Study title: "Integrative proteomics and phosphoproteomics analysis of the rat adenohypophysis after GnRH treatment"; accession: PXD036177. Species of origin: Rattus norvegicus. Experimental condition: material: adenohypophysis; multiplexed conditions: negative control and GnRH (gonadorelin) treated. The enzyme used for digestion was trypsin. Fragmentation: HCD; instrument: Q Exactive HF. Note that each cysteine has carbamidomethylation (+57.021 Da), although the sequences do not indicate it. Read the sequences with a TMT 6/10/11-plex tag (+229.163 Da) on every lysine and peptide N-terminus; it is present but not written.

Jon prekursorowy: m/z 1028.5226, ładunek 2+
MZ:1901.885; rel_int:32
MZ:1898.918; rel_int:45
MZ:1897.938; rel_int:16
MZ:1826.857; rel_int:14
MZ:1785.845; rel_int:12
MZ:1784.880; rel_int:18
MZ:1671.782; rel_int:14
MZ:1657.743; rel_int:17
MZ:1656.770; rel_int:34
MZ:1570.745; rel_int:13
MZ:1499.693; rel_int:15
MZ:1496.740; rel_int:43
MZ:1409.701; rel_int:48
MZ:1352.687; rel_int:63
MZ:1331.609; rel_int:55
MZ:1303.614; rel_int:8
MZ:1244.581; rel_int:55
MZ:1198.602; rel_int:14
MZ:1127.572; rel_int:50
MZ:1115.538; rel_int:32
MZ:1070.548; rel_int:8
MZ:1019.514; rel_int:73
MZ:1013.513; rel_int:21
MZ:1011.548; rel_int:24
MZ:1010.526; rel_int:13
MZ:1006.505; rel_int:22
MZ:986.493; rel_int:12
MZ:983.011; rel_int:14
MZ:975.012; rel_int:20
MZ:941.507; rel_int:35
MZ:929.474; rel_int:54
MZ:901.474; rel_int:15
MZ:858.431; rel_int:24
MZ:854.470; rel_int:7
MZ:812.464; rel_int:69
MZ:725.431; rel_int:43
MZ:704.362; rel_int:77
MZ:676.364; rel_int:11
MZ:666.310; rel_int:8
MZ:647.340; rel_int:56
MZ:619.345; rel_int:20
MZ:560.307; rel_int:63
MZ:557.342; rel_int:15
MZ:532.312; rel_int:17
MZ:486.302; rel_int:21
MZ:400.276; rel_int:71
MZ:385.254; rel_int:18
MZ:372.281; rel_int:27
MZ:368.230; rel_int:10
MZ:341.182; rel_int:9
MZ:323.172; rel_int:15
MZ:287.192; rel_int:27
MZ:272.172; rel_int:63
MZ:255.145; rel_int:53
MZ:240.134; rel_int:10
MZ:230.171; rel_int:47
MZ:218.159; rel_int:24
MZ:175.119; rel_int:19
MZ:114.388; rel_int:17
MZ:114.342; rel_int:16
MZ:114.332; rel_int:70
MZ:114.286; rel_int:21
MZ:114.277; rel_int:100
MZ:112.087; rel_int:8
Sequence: GLCSGPGAGEESPAATLPR
Probability: 99%
Mods: only the fixed ones
Molecular formula: C83[13C]4H143N24[15N]O30S
Calculated mass: 2055.0258 Da
Precursor mass error: +2.4 ppm
Explained intensity: 73%
Source protein: Membrane-associated progesterone receptor component 2 (Pgrmc2, Q5XIU9)
Residues: 73-91
Identified fragments: 175.119 is y1, 272.172 is y2, 385.254 is y3, 486.302 is y4, 557.342 is y5, 725.431 is y7, 812.464 is y8, 941.507 is y9, 1070.548 is y10, 1127.572 is y11, 1198.602 is y12, 1352.687 is y14, 1409.701 is y15, 1496.740 is y16, 1656.770 is y17, 287.192 is b1, 400.276 is b2, 560.307 is b3, 647.340 is b4, 704.362 is b5, 858.431 is b7, 929.474 is b8, 986.493 is b9, 1115.538 is b10, 1244.581 is b11, 1331.609 is b12, 1499.693 is b14, 1570.745 is b15, 1671.782 is b16, 1784.880 is b17, 255.145 is y2-NH3, 368.230 is y3-NH3, 372.281 is a2, 532.312 is a3, 619.345 is a4, 676.364 is a5, 901.474 is a8, 1303.614 is a12, 1019.514 is precursor-H2O^2, 240.134 is internal PAA, 341.182 is internal PAAT, 112.087 is immonium R-NH3, 230.171 is whole tag